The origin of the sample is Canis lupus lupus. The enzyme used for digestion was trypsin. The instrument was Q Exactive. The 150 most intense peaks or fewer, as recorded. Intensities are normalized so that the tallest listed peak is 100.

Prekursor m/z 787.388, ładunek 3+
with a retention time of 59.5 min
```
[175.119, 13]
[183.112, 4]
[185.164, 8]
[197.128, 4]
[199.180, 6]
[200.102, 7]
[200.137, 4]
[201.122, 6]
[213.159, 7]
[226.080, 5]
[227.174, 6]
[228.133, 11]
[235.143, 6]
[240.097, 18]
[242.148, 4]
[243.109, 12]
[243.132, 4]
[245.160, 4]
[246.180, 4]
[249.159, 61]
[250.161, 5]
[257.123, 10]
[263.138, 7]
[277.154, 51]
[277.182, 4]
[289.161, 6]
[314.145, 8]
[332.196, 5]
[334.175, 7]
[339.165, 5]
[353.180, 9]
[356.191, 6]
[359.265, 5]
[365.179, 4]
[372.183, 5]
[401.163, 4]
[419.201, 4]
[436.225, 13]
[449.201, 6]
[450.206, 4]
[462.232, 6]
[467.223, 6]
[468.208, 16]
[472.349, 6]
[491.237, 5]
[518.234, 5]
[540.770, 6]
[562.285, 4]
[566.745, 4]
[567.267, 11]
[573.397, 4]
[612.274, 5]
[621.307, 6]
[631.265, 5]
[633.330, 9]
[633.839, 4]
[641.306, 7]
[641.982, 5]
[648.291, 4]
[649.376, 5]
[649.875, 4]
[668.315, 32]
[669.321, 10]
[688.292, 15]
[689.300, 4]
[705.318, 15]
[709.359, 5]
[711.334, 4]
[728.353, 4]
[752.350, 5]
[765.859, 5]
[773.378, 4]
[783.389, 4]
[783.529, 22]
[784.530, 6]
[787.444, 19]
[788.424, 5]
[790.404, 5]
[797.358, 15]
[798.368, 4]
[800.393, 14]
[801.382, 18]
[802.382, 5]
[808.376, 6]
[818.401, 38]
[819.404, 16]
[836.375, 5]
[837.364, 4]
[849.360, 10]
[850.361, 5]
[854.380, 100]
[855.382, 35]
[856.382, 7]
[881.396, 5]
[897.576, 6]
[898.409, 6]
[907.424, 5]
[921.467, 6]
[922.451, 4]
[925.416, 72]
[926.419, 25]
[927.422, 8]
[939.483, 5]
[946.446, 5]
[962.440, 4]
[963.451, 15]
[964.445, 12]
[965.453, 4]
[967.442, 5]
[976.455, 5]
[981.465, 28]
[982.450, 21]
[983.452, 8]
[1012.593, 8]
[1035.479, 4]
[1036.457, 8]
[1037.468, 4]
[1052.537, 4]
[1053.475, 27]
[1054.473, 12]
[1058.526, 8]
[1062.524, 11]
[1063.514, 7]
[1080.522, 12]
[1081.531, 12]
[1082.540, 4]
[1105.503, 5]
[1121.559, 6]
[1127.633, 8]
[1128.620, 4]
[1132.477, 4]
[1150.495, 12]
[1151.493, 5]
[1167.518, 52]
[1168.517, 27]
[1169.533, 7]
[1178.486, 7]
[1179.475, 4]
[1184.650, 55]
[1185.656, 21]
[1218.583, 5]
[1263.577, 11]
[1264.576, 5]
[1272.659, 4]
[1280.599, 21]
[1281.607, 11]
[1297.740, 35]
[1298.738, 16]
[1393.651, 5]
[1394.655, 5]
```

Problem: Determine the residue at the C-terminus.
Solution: It is arginine (R).

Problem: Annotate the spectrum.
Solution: y1 +R 175.12, y2 +N 289.16, y3 +F 436.23, y4 +M 567.27, y5 +T 668.32, y6 +E 797.36, y7 +G 854.38, y8 +A 925.42, y9 +Q 1053.48, y10 +N 1167.52, y11 +I 1280.60, b2 +QQ 257.12, b5 +LDY 648.29, b6 +G 705.32, b7 +I 818.40, b8 +Y 981.47, y3-NH3 419.20, y7-H2O 836.38, y9-NH3 1036.46, y9-H2O 2+ 518.23, y10-NH3 1150.50, y11-NH3 1263.58, b2-NH3 240.10, b3-NH3 353.18, b4-H2O 467.22, b4-NH3 468.21, b5-NH3 631.27, b6-NH3 688.29, b7-H2O 800.39, b7-NH3 801.38, b8-H2O 963.45, b9-H2O 1062.52, b9-NH3 1063.51, a7 790.40, VI-CO internal 185.16, QA internal 200.10, IN-CO internal 200.14, VI internal 213.16, IN internal 228.13, YV-CO internal 235.14, QL internal 242.15, NQ internal 243.11, YV internal 263.14, NQA internal 314.15, YGI internal 334.18, INQ internal 356.19, LDYG internal 449.20, LDYG internal isotope 450.21, y5 isotope 669.32, b6-NH3 isotope 689.30, y6 isotope 798.37, b7-NH3 isotope 802.38, b7 isotope 819.40, y7 isotope 855.38, y7 2nd isotope 856.38, y8 isotope 926.42, y8 2nd isotope 927.42, y9-NH3 isotope 1037.47, y9 isotope 1054.47, y10-NH3 isotope 1151.49, y10 isotope 1168.52, y11-NH3 isotope 1264.58, y11 isotope 1281.61

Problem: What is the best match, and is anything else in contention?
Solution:
1. QQLDYGIYVINQAGETMFNR, probability 0.90
Probable co-eluting peptide: IYIGDDNPLTLIVK/2 at m/z 787.45, with y2 246.18, b2 277.15, y3 359.27, y4 472.35, b5 562.29, y5 573.40, y7 783.53, y8 897.58, y9 1012.59, y10 1127.63, y11 1184.65